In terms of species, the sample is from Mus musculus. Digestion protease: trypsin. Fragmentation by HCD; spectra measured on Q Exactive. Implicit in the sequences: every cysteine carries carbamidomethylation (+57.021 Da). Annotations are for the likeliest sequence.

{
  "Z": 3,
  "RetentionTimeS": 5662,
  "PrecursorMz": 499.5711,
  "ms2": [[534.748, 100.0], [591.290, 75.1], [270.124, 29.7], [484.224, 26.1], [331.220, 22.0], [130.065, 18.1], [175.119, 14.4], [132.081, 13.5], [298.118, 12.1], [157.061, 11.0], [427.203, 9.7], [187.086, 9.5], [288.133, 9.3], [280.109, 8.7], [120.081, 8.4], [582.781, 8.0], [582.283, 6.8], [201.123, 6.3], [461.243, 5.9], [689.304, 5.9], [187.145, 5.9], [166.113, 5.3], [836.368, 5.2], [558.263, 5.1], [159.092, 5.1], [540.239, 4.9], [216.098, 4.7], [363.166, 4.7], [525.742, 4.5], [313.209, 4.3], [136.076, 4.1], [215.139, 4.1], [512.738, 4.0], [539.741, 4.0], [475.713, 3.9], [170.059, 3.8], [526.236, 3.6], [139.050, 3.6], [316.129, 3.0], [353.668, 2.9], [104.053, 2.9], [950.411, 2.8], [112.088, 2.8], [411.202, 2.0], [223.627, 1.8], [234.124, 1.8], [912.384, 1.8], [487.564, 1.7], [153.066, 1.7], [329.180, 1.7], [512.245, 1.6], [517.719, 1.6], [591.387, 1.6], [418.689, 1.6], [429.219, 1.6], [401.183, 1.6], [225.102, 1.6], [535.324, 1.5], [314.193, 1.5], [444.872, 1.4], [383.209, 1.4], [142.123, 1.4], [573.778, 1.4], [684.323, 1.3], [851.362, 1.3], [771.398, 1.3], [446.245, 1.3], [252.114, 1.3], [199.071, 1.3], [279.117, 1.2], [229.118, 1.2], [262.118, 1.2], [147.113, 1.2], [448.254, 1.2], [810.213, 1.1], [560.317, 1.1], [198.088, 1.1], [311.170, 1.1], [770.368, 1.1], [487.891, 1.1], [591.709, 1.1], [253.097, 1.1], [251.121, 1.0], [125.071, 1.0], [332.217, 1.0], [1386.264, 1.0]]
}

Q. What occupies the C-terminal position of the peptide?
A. Arginine, symbol R.

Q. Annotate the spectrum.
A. 104.053: immonium M | 112.088: immonium R-NH3 | 120.081: immonium F | 159.092: immonium W | 166.113: y2++ | 175.119: y1+ | 187.145: LT-CO internal | 198.088: TN-H2O internal | 215.139: LT internal | 216.098: TN internal | 223.627: y3++ | 234.124: NF-CO internal | 251.121: FM-CO internal | 262.118: NF internal | 279.117: FM internal | 288.133: a2+ | 298.118: b2-H2O+ | 311.170: LTN-H2O internal | 313.209: y2-H2O+ | 314.193: y2-NH3+ | 316.129: b2+ | 329.180: LTN internal | 331.220: y2+ | 353.668: y5++ | 363.166: TNF internal | 411.202: b3-H2O+ | 418.689: y6-NH3++ | 427.203: y6++ | 446.245: y3+ | 475.713: y7-NH3++ | 484.224: y7++ | 512.245: b4-H2O+ | 525.742: y8-H2O++ | 526.236: y8-NH3++ | 534.748: y8++ | 558.263: y4-NH3+ | 582.283: y9-H2O++ | 582.781: y9-NH3++ | 591.290: y9++ | 684.323: y10++ | 689.304: y5-NH3+ | 836.368: y6-NH3+ | 950.411: y7-NH3+

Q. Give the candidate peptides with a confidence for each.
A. EWLTNFMEDRR
Certainty: 0.99

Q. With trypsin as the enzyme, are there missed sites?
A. The peptide has 1, after R10.

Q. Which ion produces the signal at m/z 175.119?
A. You are looking at y1+ at m/z 175.119, which corresponds to the last residue (R), charge 1+.

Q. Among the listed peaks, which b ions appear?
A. b2.